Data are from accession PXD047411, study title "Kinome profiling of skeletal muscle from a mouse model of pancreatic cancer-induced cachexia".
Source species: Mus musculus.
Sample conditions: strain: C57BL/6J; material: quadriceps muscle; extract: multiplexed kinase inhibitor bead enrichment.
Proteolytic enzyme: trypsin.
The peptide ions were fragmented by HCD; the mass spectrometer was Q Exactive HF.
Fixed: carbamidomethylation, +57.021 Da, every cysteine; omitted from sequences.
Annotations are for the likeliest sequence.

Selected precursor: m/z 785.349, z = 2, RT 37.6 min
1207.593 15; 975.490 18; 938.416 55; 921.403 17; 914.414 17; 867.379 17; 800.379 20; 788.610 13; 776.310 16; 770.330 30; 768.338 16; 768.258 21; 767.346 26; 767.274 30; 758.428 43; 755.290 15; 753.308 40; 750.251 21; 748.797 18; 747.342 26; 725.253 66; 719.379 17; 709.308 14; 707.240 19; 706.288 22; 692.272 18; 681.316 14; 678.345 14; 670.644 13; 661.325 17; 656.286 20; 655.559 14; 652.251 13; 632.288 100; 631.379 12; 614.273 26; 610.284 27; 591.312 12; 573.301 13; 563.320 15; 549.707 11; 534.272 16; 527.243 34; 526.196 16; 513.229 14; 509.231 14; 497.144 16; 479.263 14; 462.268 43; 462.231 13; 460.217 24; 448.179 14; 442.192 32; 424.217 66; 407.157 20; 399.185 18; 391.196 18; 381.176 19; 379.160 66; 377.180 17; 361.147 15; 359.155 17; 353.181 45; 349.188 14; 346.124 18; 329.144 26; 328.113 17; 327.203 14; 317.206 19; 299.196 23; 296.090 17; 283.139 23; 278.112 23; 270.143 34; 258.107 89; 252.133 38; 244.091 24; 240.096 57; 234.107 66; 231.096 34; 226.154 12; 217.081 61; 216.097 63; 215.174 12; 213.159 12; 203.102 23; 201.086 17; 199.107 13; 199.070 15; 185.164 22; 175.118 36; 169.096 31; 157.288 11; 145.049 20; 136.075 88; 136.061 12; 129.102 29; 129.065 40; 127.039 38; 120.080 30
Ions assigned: 129.065 -> b2, 216.097 -> y2-H2O, 217.081 -> y2-NH3, 234.107 -> y2, 240.096 -> b3-H2O, 252.133 -> int APT-H2O, 258.107 -> b3, 270.143 -> int APT, 283.139 -> int NPA, 329.144 -> b4, 346.124 -> y3-NH3, 359.155 -> int TEQ, 399.185 -> int EAPT, 442.192 -> int PTEN, 509.231 -> b6-H2O, 527.243 -> b6, 610.284 -> int PTENPA, 614.273 -> y6-H2O, 632.288 -> y6, 656.286 -> b7, 753.308 -> b8-NH3, 770.330 -> b8, 800.379 -> y8, 867.379 -> b9, 914.414 -> y9, 938.416 -> b10
Top candidate: AGEAPTENPAPATEQS, 99%
Bond coverage: 9 of 15 | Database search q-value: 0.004 | Source protein: Y-box-binding protein 3 (Ybx3, Q9JKB3) | Location: 343-358 | Organism: Mus musculus | Termini: one end was not made by the enzyme | Residues the ladder does not order: A1-G2, P5-T6, P11-E14, Q15-S16